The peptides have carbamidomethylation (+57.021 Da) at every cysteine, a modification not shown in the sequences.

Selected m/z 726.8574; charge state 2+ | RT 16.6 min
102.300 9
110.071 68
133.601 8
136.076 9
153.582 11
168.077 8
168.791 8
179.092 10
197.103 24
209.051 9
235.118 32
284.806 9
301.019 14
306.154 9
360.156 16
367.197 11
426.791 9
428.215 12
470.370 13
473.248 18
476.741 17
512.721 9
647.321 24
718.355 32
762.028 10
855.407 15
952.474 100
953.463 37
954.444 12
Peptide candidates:
1. IYSHPHAIAQCR	90%
Error: -6.2 ppm | Cleavages seen: 4 of 11 | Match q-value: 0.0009 | From protein: Bifunctional chorismate mutase/prephenate dehydratase (pheA, A0A0K2G777) | Location: 188-199
Peak identities: y5 = 647.32 | y6 = 718.36 | y7++ = 428.22 | y8 = 952.47 | y8++ = 476.74 | internal HP = 235.12 | internal PHA = 306.15 | imm(H) = 110.07 | imm(Y) = 136.08

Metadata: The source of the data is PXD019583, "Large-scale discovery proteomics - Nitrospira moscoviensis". Sample from Nitrospira moscoviensis. Experimental condition: run type: fraction series; strain: M-1; genome: NZ_CP011801.1; material: cells; medium: NOB mineral salts medium with nitrite; setting: membrane bioreactor, steady state; extract: soluble protein fraction, high pH reversed-phase fractionated; fraction: high pH fraction 4. Digest: trypsin. Acquisition was done on Q Exactive.